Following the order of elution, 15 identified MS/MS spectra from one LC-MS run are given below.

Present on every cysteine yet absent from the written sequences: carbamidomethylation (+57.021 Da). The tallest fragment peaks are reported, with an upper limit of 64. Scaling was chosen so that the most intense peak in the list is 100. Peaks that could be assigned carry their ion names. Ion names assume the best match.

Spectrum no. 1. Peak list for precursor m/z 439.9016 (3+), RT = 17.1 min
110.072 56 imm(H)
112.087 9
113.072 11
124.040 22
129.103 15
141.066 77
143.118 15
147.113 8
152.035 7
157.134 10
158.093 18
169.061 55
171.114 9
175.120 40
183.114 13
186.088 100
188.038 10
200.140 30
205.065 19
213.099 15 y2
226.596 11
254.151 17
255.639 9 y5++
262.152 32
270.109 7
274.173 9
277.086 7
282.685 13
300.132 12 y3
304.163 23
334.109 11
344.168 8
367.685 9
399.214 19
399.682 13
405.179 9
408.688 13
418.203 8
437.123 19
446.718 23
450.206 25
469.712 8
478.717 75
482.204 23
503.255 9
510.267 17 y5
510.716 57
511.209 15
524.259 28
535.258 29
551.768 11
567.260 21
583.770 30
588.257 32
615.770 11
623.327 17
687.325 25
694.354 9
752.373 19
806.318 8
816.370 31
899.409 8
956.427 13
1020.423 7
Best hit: KVHQVTDPLSHG
Conf.: very likely, 90%
Theoretical neutral mass: 1316.6837 Da; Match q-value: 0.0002

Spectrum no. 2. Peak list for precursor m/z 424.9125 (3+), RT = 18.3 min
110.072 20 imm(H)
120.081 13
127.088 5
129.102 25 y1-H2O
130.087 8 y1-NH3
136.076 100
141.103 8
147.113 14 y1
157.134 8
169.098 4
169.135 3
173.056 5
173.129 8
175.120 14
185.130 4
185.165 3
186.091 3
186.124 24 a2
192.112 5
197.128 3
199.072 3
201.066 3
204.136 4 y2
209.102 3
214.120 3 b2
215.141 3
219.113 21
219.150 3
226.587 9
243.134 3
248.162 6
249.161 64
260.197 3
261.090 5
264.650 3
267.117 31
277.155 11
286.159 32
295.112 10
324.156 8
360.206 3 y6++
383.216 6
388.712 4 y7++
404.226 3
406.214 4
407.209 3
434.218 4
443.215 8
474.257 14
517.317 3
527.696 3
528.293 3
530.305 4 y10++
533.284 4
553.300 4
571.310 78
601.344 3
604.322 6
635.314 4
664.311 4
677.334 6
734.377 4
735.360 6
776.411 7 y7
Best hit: NVALVGHLQHGK
Conf.: very likely, 90%
Theoretical neutral mass: 1271.7099 Da; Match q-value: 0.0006

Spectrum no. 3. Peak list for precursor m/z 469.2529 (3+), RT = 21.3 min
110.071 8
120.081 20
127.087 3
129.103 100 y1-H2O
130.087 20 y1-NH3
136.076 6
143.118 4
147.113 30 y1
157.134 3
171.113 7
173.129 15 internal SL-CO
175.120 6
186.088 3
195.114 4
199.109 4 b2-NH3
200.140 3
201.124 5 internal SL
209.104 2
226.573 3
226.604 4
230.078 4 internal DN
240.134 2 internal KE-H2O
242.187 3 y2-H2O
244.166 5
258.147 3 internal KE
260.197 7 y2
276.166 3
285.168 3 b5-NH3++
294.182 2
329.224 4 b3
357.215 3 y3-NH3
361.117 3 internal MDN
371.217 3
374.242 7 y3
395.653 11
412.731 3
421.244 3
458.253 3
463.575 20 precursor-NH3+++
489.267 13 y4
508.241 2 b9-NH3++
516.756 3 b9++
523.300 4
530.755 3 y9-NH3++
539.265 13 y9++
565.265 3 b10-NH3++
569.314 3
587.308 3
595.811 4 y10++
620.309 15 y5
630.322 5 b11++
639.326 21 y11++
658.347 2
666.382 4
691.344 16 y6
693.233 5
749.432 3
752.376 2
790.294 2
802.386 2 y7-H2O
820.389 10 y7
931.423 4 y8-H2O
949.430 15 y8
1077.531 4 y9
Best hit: KSLKEEAMDNLK
Conf.: near certain, 99%
Theoretical neutral mass: 1404.7283 Da; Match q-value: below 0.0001

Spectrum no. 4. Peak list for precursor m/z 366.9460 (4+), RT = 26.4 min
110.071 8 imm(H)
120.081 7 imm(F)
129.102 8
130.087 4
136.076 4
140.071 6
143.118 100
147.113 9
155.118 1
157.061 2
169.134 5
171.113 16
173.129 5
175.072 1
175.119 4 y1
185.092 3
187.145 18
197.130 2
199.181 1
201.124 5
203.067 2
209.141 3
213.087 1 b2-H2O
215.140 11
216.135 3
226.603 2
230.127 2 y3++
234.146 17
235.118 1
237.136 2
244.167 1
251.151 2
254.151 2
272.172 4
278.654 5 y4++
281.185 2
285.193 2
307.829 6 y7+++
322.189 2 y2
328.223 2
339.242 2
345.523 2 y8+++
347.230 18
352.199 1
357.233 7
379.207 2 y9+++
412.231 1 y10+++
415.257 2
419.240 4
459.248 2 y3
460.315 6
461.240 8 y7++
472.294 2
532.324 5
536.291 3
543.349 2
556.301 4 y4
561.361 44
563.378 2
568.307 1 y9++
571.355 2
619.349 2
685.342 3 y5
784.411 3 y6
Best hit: ETVTIHVEPHFR
Conf.: very likely, 90%
Theoretical neutral mass: 1463.7521 Da; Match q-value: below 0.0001

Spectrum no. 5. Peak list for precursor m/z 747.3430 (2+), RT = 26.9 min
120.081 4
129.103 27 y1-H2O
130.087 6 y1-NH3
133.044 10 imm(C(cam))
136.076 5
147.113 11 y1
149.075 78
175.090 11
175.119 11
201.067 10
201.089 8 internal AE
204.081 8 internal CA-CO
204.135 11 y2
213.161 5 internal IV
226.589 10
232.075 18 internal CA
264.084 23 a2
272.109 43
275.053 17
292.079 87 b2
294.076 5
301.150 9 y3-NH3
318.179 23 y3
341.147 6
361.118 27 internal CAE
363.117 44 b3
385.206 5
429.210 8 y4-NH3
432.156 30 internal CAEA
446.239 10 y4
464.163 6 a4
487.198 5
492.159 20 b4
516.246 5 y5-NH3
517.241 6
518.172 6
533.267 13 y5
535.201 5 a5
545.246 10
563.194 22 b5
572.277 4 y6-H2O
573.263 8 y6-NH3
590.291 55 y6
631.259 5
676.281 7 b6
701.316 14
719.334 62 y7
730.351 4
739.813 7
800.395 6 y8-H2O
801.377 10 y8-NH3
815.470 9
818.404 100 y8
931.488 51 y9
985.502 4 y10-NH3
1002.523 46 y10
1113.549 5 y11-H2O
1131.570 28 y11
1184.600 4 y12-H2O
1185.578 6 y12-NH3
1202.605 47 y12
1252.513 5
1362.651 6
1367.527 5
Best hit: MCAEAIVEGSQNGK
Conf.: near certain, 99%
Theoretical neutral mass: 1492.6650 Da; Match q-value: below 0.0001; Source protein: Geranylgeranyl diphosphate reductase, chloroplastic (CHLP, Q9CA67)

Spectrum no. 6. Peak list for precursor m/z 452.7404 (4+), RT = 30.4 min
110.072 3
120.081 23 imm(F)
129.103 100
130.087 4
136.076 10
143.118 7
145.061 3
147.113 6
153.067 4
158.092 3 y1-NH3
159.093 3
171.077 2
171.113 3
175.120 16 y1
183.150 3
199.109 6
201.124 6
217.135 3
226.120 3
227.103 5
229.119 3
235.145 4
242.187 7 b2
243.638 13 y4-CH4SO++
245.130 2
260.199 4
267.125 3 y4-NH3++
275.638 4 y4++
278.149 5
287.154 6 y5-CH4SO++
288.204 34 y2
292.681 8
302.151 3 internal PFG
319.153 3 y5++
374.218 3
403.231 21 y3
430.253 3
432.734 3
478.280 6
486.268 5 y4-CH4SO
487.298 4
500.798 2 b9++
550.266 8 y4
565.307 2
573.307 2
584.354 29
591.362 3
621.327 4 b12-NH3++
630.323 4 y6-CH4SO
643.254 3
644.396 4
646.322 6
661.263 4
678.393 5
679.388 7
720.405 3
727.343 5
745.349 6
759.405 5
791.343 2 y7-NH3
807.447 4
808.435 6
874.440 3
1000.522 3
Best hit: IKTDKPFGINGSM[Oxidation]DLR
Conf.: very likely, 90%
Theoretical neutral mass: 1806.9298 Da; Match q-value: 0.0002

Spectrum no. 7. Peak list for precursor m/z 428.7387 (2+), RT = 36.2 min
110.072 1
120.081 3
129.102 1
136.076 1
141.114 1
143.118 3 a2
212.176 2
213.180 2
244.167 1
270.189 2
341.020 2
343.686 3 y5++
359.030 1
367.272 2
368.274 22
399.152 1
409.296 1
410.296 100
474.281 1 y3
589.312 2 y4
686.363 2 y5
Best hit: AVPDIWR
Conf.: very likely, 90%
Theoretical neutral mass: 855.4603 Da; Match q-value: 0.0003

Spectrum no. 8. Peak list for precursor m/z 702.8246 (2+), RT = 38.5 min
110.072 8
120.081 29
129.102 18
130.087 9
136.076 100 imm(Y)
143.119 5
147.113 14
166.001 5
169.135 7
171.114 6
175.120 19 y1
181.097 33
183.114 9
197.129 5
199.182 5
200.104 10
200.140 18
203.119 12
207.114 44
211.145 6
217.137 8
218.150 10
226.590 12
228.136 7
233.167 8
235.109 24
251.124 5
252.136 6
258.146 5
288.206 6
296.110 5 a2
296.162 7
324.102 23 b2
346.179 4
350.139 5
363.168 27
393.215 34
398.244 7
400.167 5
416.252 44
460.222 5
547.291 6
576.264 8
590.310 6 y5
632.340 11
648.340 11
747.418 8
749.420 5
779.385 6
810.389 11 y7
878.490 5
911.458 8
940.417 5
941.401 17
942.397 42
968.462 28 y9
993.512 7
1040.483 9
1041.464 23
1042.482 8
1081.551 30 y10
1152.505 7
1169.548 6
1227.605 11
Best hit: YCLGTGYLACAR
Conf.: near certain, 99%
Theoretical neutral mass: 1403.6326 Da; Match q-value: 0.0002

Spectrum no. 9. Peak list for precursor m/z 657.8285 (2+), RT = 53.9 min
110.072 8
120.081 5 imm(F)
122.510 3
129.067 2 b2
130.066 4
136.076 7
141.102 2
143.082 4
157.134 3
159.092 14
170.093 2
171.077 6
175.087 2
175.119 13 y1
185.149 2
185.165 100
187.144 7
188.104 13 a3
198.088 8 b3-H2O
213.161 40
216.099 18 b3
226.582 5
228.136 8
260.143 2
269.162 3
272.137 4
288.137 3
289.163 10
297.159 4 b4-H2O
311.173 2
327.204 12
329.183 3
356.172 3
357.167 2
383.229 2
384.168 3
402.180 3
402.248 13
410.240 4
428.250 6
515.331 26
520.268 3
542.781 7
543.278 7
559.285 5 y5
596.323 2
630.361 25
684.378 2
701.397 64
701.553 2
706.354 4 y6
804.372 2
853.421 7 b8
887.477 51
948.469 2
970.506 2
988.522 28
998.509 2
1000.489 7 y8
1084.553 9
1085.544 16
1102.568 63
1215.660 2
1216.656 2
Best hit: GASVFFFPEGTR
Conf.: very likely, 90%
Theoretical neutral mass: 1313.6404 Da; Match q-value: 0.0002
Probably mixed in: VINTWADIINR [z=2] - b2 213.161, y2 289.163, b3 327.204, y3 402.248, b4 428.250, y4 515.331, y5 630.361, y6 701.397, y7 887.477, y8 988.522, y9 1102.568

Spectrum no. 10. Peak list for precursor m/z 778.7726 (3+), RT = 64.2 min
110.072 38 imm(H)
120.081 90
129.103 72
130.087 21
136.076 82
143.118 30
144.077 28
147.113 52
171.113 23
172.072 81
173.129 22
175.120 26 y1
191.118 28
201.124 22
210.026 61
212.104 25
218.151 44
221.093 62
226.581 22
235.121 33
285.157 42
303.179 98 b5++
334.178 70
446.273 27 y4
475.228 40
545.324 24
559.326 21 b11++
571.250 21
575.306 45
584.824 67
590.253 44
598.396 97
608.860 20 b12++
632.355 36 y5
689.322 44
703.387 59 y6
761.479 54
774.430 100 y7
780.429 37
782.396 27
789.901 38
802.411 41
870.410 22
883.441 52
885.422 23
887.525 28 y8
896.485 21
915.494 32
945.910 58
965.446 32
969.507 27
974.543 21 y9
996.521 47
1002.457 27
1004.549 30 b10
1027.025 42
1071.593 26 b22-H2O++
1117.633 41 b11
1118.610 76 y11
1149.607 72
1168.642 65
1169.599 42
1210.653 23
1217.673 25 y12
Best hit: LKEPHAAISGIVGSSLAAWITGR
Conf.: near certain, 99%
Theoretical neutral mass: 2333.2856 Da; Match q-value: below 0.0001

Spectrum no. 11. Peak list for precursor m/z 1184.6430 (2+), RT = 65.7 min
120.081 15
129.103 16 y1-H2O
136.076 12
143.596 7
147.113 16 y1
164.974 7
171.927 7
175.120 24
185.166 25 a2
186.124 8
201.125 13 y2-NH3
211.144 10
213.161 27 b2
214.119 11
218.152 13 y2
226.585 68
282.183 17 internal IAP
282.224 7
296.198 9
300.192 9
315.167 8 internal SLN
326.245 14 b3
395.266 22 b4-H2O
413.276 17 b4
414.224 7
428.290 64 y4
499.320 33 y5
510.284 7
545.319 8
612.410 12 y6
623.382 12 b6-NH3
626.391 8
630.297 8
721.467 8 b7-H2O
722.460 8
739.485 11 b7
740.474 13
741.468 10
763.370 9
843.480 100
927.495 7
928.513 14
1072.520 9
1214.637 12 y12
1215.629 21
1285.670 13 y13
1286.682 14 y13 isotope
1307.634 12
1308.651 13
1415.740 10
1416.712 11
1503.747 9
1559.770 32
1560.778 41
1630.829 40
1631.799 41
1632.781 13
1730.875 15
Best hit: VLLSLNVAGSEAGTEGEEIAPLAK
Conf.: very likely, 90%
Theoretical neutral mass: 2367.2533 Da; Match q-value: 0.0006

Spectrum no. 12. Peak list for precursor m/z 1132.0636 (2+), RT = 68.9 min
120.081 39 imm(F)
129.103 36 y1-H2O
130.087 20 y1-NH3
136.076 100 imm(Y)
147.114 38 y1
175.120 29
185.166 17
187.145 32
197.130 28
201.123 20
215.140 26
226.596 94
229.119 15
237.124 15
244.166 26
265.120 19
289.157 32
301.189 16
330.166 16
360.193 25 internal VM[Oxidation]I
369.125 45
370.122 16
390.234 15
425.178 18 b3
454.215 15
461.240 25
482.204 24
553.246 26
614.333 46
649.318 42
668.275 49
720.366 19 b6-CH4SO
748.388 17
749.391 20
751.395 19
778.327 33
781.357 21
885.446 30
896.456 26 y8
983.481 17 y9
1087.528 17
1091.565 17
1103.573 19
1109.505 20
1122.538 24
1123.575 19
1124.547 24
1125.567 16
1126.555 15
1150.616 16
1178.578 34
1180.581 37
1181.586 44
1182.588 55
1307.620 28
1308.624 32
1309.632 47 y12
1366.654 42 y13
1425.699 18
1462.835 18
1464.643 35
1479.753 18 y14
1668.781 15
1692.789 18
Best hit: YFNVM[Oxidation]ILGPTQSPYEGGVFK
Conf.: very likely, 90%
Theoretical neutral mass: 2262.1031 Da; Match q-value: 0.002

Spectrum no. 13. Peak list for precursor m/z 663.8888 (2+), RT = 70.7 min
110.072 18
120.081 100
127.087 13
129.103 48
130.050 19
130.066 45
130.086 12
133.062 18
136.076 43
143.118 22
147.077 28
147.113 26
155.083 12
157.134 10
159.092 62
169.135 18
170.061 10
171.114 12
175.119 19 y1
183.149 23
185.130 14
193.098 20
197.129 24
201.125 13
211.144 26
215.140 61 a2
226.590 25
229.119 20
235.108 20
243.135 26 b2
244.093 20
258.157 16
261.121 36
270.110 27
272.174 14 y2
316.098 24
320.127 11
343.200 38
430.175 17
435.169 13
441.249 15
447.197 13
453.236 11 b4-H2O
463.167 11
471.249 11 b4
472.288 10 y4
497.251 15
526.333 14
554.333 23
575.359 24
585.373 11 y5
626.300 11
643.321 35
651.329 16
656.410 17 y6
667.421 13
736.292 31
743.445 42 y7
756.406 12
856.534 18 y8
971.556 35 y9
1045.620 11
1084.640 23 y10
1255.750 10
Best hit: EILDLSALSLPR
Conf.: near certain, 99%
Theoretical neutral mass: 1325.7555 Da; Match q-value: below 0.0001

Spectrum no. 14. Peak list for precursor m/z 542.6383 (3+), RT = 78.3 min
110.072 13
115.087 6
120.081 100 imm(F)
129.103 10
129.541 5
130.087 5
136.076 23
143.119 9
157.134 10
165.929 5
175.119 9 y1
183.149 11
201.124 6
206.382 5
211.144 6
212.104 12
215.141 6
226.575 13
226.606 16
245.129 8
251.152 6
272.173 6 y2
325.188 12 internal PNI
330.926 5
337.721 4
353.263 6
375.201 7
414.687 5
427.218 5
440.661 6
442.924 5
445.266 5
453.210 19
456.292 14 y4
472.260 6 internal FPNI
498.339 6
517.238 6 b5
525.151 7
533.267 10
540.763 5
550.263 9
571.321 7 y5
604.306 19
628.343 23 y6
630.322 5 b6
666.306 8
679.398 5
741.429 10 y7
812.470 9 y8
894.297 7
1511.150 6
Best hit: TGFPNIALALGDALPR
Conf.: near certain, 99%
Theoretical neutral mass: 1624.8937 Da; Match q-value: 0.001

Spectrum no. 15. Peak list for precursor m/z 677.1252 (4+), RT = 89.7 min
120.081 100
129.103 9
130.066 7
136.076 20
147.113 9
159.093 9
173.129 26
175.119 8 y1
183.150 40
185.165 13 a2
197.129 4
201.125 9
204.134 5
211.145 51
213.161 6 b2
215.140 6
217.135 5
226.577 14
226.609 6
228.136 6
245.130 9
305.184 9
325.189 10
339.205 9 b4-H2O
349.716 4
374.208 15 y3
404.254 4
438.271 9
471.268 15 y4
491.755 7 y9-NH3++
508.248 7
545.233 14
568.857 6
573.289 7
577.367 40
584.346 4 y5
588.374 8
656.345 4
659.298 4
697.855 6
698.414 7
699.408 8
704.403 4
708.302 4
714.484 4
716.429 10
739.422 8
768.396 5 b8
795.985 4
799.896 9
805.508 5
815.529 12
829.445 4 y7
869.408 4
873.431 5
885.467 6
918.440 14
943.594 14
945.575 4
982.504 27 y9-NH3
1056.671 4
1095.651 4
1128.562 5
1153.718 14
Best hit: IVSGAPNEILLVLDGNTGLNMLPQAR
Conf.: very likely, 90%
Theoretical neutral mass: 2704.4582 Da; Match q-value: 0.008

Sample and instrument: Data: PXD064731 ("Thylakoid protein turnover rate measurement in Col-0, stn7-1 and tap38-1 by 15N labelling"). The sample comes from Arabidopsis thaliana. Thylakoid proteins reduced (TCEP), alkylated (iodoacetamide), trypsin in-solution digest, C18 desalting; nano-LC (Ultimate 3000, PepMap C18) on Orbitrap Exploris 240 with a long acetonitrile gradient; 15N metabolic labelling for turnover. Conditions of this sample: strain: Col-0; genotype: wild type; treatment: 15N metabolic labelling. Protein digestion was performed with trypsin. Measured on Orbitrap Exploris 240 (HCD).